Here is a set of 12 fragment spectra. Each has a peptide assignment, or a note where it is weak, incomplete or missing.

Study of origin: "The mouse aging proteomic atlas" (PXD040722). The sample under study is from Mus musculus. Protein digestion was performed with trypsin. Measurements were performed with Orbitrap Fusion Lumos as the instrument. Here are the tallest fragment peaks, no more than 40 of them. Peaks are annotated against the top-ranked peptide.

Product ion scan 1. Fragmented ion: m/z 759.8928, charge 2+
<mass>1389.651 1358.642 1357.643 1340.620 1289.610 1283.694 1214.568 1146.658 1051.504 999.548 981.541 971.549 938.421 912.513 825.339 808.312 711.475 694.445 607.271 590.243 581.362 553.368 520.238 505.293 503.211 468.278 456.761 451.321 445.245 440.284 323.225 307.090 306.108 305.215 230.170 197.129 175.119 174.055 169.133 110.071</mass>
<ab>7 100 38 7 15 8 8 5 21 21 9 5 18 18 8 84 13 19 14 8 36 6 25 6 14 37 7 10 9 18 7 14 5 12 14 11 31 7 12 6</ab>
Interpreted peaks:
int. PV-28: 169.133
y1: 175.119
int. PV: 197.129
cleaved tag: 305.215
int. W[+31.9898]S: 306.108
y2-17: 307.090
a1: 440.284
int. IIW[+31.9898]: 445.245
b1: 468.278
y4-17: 503.211
y4: 520.238
a2: 553.368
b2: 581.362
y5-17: 590.243
y5: 607.271
b3: 694.445
y6-17: 808.312
y6: 825.339
b4: 912.513
y7: 938.421
a5: 971.549
b5-18: 981.541
b5: 999.548
y8: 1051.504
Top hit: [+304.2071]-YIIW[+31.9898]SPVC[+45.9877]R (low)

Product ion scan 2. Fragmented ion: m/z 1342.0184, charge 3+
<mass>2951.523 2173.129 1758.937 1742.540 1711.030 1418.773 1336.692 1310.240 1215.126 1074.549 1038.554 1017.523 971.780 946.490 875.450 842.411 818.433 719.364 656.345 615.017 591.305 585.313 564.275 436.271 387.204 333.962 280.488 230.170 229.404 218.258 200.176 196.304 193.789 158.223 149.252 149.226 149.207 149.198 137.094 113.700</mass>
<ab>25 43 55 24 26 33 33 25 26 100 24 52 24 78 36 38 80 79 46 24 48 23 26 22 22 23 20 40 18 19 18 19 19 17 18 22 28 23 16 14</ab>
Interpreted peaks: nothing assigned
Top hit: not identified

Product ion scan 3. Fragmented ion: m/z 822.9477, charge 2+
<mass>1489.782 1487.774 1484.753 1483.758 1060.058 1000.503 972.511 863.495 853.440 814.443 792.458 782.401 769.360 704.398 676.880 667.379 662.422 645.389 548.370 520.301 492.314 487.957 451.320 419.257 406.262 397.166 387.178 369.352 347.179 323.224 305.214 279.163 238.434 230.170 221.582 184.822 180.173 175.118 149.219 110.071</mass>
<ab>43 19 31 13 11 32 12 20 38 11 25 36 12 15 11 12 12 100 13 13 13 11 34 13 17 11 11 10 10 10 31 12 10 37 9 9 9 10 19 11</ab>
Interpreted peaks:
cleaved tag: 305.214
b1: 406.262
y1: 451.320
a2: 492.314
b2: 520.301
y3: 645.389
b3: 667.379
b4: 782.401
y4: 792.458
b5: 853.440
y5: 863.495
a6: 972.511
b6: 1000.503
Top hit: [TMTpro]-TNFDAFPD[Dehydrated]K[TMTpro] (high)

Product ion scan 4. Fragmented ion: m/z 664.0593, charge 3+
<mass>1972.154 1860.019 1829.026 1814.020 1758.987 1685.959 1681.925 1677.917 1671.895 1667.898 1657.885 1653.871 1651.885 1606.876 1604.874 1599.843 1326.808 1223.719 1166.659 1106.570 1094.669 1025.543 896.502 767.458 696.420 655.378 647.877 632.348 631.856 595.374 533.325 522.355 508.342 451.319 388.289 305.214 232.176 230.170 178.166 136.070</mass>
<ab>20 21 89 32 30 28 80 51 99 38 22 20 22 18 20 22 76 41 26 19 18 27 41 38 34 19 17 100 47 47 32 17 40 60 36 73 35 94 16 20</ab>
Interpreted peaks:
cleaved tag: 305.214
y1: 451.319
y2: 508.342
b1: 533.325
y3: 595.374
b5^2: 647.877
y4: 696.420
y5: 767.458
y6: 896.502
y7: 1025.543
b3: 1094.669
b4: 1223.719
Top hit: [TMTpro]-K[Succinyl]K[TMTpro]EEATSGK[TMTpro] (high)

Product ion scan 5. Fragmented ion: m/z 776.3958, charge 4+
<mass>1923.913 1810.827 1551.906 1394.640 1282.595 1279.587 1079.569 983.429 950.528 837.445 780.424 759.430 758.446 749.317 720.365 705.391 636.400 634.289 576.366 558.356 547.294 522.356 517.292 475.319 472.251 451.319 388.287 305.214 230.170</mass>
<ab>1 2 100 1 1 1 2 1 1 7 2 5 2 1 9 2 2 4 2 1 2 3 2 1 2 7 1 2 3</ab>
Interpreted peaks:
cleaved tag: 305.214
b2: 475.319
b3-18: 558.356
b3: 576.366
y5: 634.289
b4-18: 705.391
y6: 749.317
b5: 780.424
b6: 837.445
b7: 950.528
y8: 983.429
b8: 1079.569
y12: 1394.640
y16: 1810.827
y17: 1923.913
Top hit: [+304.2071]-GLTM[+15.9949]GGLEVISITDNTPVPHN[+0.9840]GC[+45.9877]RPR via the M+1 peak (high)

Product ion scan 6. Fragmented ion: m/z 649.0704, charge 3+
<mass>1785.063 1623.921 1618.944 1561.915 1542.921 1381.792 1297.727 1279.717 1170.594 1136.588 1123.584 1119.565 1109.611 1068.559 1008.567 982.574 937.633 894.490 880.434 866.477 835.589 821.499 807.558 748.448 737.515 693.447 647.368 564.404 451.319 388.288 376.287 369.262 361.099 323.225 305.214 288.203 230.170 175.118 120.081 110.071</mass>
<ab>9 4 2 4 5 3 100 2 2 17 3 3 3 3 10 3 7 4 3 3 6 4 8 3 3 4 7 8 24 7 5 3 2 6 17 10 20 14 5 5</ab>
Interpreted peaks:
cleaved tag: 305.214
a1: 376.287
y1: 451.319
y2: 564.404
y3: 693.447
y4-17: 894.490
b3: 937.633
y5: 1008.567
y6: 1109.611
b6: 1381.792
Top hit: [TMTpro]-VK[TMTpro]TPW[Dioxidation]ELK[TMTpro] (high)

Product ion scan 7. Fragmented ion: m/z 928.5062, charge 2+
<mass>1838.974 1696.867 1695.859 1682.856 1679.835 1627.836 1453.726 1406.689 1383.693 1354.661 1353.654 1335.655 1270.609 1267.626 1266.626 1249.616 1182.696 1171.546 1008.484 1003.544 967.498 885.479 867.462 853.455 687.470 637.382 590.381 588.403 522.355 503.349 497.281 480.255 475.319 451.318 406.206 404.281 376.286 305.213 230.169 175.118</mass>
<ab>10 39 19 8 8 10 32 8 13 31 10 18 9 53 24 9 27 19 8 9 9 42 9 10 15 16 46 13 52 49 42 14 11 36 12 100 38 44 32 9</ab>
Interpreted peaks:
cleaved tag: 305.213
a1: 376.286
b1: 404.281
y1: 451.318
b2: 503.349
y2: 522.355
b3: 590.381
y3: 637.382
y5: 853.455
y6: 967.498
b6: 1003.544
y8: 1266.626
y9-18: 1335.655
y9: 1353.654
Top hit: [TMTpro]-VVSPW[Oxidation]NSEDAK[TMTpro] (low) or [TMTpro]-VVSP[Oxidation]WNSEDAK[TMTpro] (very low)

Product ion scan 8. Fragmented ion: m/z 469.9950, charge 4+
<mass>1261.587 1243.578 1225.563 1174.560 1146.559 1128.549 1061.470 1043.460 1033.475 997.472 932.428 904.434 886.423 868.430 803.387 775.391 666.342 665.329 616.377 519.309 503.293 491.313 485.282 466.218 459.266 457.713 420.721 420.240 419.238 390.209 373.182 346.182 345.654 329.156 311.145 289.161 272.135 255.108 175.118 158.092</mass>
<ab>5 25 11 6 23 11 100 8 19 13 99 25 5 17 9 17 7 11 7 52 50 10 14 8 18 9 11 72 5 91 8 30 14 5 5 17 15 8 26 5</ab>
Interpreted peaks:
y1-17: 158.092
y1: 175.118
y2-17: 272.135
y2: 289.161
y3-17: 373.182
y3: 390.209
b1: 420.240
y4-18: 485.282
a2: 491.313
y4: 503.293
b2: 519.309
y5: 616.377
b3: 666.342
b5-64: 868.430
a5: 904.434
b5: 932.428
b6-64: 997.472
a6: 1033.475
b6-18: 1043.460
b6: 1061.470
a7: 1146.559
b7: 1174.560
b8-18: 1243.578
b8: 1261.587
Top hit: [TMTpro]-DVM[Oxidation]LEELSLLTNR and an aluminium ion in place of three protons (+23.958 Da), position not fixed by the fragments (high)

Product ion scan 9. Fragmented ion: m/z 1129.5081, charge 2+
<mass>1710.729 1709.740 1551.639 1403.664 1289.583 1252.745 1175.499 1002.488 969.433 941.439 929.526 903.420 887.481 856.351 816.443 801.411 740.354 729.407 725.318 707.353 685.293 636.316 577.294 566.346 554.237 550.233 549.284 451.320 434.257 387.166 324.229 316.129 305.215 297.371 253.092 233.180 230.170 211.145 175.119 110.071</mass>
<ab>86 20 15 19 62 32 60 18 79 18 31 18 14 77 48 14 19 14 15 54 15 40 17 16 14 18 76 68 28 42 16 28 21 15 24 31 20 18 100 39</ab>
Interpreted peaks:
y1: 175.119
int. IP: 211.145
cleaved tag: 305.215
int. PW[+31.9898]: 316.129
int. PW[+31.9898]A: 387.166
b1: 434.257
b2: 549.284
int. PW[+31.9898]AY: 550.233
y5: 577.294
b3: 636.316
b4: 707.353
y6: 740.354
b5: 856.351
y7: 903.420
a6: 941.439
b6: 969.433
y9-17: 1175.499
y10: 1289.583
y14: 1709.740
Top hit: [+304.2071]-EDSAC[+45.9877]IPW[+31.9898]AYYSTVDR (low)

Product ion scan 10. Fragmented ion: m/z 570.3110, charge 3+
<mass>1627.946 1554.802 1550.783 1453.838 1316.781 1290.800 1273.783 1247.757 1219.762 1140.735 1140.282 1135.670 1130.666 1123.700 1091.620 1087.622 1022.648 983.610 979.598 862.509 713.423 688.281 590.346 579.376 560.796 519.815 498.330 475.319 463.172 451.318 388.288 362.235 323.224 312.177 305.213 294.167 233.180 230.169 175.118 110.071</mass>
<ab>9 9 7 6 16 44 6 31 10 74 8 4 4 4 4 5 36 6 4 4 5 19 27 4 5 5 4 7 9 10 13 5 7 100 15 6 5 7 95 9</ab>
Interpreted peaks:
imm. H: 110.071
y1: 175.118
y2-18: 294.167
cleaved tag: 305.213
y2: 312.177
b1: 362.235
b2: 475.319
b3: 590.346
b4: 1022.648
a6: 1219.762
b6: 1247.757
Top hit: [+304.2071]-GIDK[+304.2071]PQC[+45.9877]HR via the M+1 peak (low) or [+304.2071]-GIDK[+304.2071]PQ[+0.9840]C[+45.9877]HR (very low)

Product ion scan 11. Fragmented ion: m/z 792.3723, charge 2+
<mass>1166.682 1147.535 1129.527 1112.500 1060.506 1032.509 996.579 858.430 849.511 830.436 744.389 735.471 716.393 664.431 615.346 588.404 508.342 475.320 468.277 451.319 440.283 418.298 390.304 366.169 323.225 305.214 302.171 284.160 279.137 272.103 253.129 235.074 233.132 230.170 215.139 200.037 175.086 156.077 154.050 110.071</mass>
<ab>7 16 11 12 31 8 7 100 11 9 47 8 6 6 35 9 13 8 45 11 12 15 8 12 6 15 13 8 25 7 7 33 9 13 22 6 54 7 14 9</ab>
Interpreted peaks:
y2-64: 215.139
int. SM[Oxidation]: 235.074
y2: 279.137
y3-64: 302.171
cleaved tag: 305.214
y3: 366.169
a1: 440.283
b1: 468.277
b2: 615.346
a3: 716.393
b3: 744.389
a4: 830.436
b4: 858.430
a5: 1032.509
b5: 1060.506
b6-18: 1129.527
b6: 1147.535
Top hit: [TMTpro]-YFENW[Oxidation]SASM[Oxidation]I (high)

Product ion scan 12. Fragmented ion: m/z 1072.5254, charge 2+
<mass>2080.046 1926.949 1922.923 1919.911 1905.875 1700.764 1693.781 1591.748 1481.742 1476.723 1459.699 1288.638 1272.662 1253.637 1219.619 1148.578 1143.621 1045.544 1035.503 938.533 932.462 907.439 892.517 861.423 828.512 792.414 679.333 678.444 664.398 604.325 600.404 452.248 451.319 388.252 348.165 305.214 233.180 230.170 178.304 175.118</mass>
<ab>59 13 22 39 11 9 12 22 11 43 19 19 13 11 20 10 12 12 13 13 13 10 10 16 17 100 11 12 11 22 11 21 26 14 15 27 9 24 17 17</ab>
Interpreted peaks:
y1: 175.118
cleaved tag: 305.214
y2-17: 348.165
b1: 452.248
b3-64: 604.325
y4: 679.333
y5: 792.414
b5-64: 861.423
y6: 907.439
b6-64: 932.462
y7: 1035.503
b7-64: 1045.544
y8: 1148.578
y9: 1219.619
b9-64: 1288.638
y11-17: 1459.699
y11: 1476.723
y12: 1591.748
Top hit: [TMTpro]-M[Oxidation]TDQEAIQDLWQW[Trp->Kynurenin]R (moderate) or [TMTpro]-M[Oxidation]TDQEAIQDLW[Trp->Kynurenin]QWR (very low)